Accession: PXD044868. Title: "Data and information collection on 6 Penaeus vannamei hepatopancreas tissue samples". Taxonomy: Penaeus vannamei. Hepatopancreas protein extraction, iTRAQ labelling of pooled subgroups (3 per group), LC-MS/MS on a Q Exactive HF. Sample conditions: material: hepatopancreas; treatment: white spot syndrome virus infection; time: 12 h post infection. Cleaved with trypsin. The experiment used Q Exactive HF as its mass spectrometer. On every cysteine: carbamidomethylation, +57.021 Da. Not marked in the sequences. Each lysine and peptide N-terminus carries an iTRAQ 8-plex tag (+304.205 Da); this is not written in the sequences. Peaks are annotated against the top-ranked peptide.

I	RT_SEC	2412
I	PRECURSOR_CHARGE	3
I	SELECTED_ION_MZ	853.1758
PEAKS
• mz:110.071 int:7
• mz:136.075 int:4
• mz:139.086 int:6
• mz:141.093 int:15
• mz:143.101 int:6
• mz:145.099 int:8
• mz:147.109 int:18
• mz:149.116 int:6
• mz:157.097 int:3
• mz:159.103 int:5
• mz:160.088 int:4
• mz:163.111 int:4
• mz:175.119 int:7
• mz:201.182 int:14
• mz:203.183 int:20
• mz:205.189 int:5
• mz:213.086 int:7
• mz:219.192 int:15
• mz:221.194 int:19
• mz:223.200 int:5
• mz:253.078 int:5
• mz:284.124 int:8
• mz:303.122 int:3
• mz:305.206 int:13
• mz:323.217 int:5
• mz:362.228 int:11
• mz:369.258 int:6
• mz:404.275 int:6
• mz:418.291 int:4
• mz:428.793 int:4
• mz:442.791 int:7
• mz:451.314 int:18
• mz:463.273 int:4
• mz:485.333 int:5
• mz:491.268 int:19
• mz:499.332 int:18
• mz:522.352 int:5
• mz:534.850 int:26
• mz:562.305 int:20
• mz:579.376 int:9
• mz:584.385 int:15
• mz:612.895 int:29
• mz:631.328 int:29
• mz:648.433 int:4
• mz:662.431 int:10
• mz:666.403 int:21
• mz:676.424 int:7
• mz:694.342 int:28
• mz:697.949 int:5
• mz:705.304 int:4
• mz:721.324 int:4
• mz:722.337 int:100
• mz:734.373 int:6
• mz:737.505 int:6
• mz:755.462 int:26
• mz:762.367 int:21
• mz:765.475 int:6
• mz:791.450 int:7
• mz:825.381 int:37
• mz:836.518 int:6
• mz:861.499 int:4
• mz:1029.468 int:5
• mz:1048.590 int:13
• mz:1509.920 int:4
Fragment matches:
m/z 284.12: int(ADP)
m/z 369.26: b1++
m/z 442.79: b2++
m/z 451.31: y1
m/z 499.33: b3++
m/z 522.35: y2
m/z 534.85: b4++
m/z 579.38: y3
m/z 584.39: b5++
m/z 612.90: b6++
m/z 662.43: b7++
m/z 666.40: y4
m/z 697.95: b8++
m/z 737.51: b1
m/z 755.46: b9++
m/z 765.48: y5
m/z 836.52: y6
m/z 861.50: b11++
m/z 1048.59: y8
m/z 1509.92: b9
Assignment: KFLAVGVADPDAVSGAK
Match probability: 99%
Error: +0.5 ppm
Intensity explained: 31%
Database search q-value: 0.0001
Taxon: Penaeus vannamei
Residues the ladder does not order: P10-D11